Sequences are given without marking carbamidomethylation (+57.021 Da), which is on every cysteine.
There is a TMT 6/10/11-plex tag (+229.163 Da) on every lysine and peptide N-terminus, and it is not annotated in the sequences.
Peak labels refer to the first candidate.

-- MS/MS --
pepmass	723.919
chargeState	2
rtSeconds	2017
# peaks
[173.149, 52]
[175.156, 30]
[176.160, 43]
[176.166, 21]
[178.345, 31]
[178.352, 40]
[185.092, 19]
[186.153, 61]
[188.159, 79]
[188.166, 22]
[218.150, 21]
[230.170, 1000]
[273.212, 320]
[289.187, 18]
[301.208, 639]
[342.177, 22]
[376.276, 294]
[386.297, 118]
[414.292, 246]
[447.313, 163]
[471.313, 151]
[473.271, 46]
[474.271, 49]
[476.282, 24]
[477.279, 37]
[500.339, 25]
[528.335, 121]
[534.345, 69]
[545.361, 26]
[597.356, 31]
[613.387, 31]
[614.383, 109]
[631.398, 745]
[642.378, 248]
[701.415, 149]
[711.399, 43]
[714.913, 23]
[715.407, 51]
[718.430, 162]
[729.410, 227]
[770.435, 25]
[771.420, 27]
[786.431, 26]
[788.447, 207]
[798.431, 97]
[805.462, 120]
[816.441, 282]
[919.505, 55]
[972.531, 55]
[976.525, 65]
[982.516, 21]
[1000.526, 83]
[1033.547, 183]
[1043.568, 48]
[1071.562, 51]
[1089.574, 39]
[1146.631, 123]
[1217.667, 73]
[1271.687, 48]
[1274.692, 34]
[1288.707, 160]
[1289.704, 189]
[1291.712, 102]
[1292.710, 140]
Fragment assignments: 376.276 [y1 +K], 447.313 [y2 +A], 919.505 [y6], 976.525 [y7 +G], 1033.547 [y8 +G], 1146.631 [y9 +L], 301.208 [b1 +A], 414.292 [b2 +L], 471.313 [b3 +G], 528.335 [b4 +G], 1000.526 [b8], 1071.562 [b9 +A], 982.516 [b8-18], 273.212 [a1], 386.297 [a2], 500.339 [a4], 972.531 [a8], 1043.568 [a9], 714.913 [precursor-18^2+], 715.407 [precursor-17^2+], 230.170 [whole tag]
Match: ALGGEDDLAK, probability 0.90
PTMs: only the fixed ones; Matched intensity: 49%; Bond coverage: 6 of 9; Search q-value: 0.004; From protein: Myotubularin-related protein 12 (Mtmr12, Q80TA6); Location: 727-736; Species: Mus musculus; Observed mass: 1445.823 Da; Order not shown by the fragments: E5-L8

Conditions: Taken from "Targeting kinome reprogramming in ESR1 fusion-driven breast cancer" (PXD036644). The study covers Homo sapiens and Mus musculus. The sample: material: patient-derived xenograft tumor; clinical group: ER-positive breast cancer; fraction: 05. Proteolysis: trypsin. Tandem mass spectra were obtained on LTQ Orbitrap by means of HCD fragmentation.